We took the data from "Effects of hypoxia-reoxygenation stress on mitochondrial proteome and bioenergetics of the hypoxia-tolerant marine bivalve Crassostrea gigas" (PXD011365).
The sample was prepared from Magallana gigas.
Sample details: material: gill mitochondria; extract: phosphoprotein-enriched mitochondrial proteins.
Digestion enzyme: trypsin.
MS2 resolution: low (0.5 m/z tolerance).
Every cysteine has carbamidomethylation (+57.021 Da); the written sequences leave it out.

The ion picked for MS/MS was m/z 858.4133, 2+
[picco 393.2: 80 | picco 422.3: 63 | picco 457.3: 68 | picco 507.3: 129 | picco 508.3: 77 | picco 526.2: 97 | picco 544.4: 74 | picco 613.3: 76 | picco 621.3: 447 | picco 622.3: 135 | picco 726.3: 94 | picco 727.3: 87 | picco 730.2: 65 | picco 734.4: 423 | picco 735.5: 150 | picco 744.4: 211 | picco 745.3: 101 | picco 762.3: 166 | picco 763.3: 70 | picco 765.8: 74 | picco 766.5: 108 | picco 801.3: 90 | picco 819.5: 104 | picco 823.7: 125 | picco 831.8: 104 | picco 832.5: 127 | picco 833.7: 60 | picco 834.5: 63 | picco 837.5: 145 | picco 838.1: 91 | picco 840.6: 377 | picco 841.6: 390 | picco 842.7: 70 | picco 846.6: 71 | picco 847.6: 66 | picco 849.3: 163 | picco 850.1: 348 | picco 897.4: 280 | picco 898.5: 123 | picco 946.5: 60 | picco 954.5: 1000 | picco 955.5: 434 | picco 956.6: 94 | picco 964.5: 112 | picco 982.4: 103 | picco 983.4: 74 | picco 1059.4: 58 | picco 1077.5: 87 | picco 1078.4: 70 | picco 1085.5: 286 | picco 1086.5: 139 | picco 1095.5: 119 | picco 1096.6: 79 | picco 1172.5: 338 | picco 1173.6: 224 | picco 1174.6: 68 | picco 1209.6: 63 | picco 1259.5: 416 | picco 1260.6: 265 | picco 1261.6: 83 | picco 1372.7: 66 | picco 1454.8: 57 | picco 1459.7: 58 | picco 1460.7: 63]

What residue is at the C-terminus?
Arginine, i.e. R.

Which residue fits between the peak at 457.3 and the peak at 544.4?
Peak-to-peak difference 87.1; matches serine (S), residue mass 87.0.

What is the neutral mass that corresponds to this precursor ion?
Neutral mass: 1714.812 Da; formula: (m/z − 1.00728) × 2.

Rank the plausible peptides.
GQASLSSMGYLNNFAR
Est. probability: 99%

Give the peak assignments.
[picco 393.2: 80 y3 | picco 422.3: 63 unknown | picco 457.3: 68 b5 | picco 507.3: 129 y4 | picco 508.3: 77 unknown | picco 526.2: 97 b6-H2O | picco 544.4: 74 b6 | picco 613.3: 76 b7-H2O | picco 621.3: 447 y5 | picco 622.3: 135 y5 isotope | picco 726.3: 94 unknown | picco 727.3: 87 unknown | picco 730.2: 65 unknown | picco 734.4: 423 y6 | picco 735.5: 150 y6 isotope | picco 744.4: 211 b8-H2O | picco 745.3: 101 unknown | picco 762.3: 166 b8 | picco 763.3: 70 b8 isotope | picco 765.8: 74 y14^2+ | picco 766.5: 108 unknown | picco 801.3: 90 b9-H2O | picco 819.5: 104 unknown | picco 823.7: 125 unknown | picco 831.8: 104 unknown | picco 832.5: 127 unknown | picco 833.7: 60 unknown | picco 834.5: 63 unknown | picco 837.5: 145 unknown | picco 838.1: 91 unknown | picco 840.6: 377 unknown | picco 841.6: 390 unknown | picco 842.7: 70 unknown | picco 846.6: 71 unknown | picco 847.6: 66 unknown | picco 849.3: 163 p-H2O^2+ | picco 850.1: 348 unknown | picco 897.4: 280 y7 | picco 898.5: 123 y7 isotope | picco 946.5: 60 unknown | picco 954.5: 1000 y8 | picco 955.5: 434 y8 isotope | picco 956.6: 94 unknown | picco 964.5: 112 b10-H2O | picco 982.4: 103 b10 | picco 983.4: 74 b10 isotope | picco 1059.4: 58 unknown | picco 1077.5: 87 b11-H2O | picco 1078.4: 70 unknown | picco 1085.5: 286 y9 | picco 1086.5: 139 y9 isotope | picco 1095.5: 119 b11 | picco 1096.6: 79 b11 isotope | picco 1172.5: 338 y10 | picco 1173.6: 224 y10 isotope | picco 1174.6: 68 unknown | picco 1209.6: 63 b12 | picco 1259.5: 416 y11 | picco 1260.6: 265 y11 isotope | picco 1261.6: 83 unknown | picco 1372.7: 66 y12 | picco 1454.8: 57 unknown | picco 1459.7: 58 y13 | picco 1460.7: 63 y13 isotope]

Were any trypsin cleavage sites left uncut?
Zero.

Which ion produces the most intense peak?
What appears at m/z 954.5 is y8, namely the last 8 residues (GYLNNFAR), charge 1+.

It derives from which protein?
Rho GTPase-activating protein 1 (A0A8W8J414), residues 464 to 479 (not unique: other genes encoding it, 4).